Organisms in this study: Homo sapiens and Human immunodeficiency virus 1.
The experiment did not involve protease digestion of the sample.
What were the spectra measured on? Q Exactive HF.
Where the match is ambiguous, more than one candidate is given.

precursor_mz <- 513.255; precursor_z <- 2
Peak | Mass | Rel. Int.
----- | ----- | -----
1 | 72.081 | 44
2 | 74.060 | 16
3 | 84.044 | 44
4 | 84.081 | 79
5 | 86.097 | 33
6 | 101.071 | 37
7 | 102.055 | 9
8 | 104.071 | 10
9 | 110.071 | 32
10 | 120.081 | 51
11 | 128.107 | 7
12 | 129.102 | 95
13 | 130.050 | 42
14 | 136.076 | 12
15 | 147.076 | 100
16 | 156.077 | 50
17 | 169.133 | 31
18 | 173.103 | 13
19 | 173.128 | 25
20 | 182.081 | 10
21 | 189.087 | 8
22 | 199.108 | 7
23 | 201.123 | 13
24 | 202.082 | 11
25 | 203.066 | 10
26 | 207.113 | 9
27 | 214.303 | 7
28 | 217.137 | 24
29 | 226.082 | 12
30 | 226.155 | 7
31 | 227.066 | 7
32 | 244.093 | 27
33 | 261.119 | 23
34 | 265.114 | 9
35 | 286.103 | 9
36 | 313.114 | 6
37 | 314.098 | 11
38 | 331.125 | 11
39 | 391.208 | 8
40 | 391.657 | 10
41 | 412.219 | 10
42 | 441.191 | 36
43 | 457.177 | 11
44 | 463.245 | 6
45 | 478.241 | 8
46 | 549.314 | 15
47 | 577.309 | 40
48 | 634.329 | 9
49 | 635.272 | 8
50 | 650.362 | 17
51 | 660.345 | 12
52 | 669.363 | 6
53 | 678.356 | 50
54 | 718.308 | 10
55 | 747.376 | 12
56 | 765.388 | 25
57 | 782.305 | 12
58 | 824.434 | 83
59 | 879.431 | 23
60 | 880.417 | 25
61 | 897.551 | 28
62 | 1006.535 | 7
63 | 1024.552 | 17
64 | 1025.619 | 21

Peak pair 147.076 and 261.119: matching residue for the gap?
With a residue mass of 114.043, asparagine (N) matches the gap of 114.043.

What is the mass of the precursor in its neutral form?
1024.495 Da, which is the difference m/z − 1.00728 multiplied by 2.

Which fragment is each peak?
147.076	y1
261.119	y2
391.208	b3
478.241	b4
577.309	b5
678.356	b6
765.388	b7
879.431	b8
130.050	y1-NH3
244.093	y2-NH3
331.125	y3-NH3
660.345	b6-H2O
747.376	b7-H2O
207.113	a2
549.314	a5
650.362	a6
72.081	Imm-V
74.060	Imm-T
84.044	Imm-Q-NH3
101.071	Imm-Q
120.081	Imm-F

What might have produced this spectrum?
1. FSRSVTSNQ (99%)

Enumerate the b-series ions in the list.
b3, b4, b5, b6, b7 and b8.

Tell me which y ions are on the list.
y1 and y2.